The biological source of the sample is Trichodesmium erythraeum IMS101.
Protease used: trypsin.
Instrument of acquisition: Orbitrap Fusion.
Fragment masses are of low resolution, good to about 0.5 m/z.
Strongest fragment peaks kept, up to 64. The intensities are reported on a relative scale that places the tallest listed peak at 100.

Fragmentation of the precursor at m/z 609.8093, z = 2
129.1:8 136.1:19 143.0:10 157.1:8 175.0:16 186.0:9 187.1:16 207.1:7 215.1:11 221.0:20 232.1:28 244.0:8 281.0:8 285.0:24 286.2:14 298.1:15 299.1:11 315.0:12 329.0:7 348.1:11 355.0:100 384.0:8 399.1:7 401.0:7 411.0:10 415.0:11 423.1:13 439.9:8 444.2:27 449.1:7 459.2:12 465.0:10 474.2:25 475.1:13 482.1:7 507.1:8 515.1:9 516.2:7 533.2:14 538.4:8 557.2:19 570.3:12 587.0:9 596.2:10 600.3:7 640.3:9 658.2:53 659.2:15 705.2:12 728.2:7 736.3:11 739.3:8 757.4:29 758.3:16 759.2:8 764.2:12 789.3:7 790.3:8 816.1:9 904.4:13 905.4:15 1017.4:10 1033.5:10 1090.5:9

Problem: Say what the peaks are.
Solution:
  658.2 y6
  757.4 y7
  232.1 y2
  444.2 y4 or b4-H2O
  557.2 y5
  175.0 y1
  659.2 y6 M+1
  298.1 b3-NH3
  533.2 a5
  904.4 y8
  315.0 b3
  1033.5 y9
  186.0 b2
  640.3 y6-H2O
  1090.5 y10
  739.3 y7-H2O
  157.1 y1-H2O
  329.0 y3-H2O

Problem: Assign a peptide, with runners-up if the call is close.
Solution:
- QGEFVTLPDGR	99%

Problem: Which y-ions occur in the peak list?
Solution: y1, y2, y5, y6, y7, y8, y9 and y10.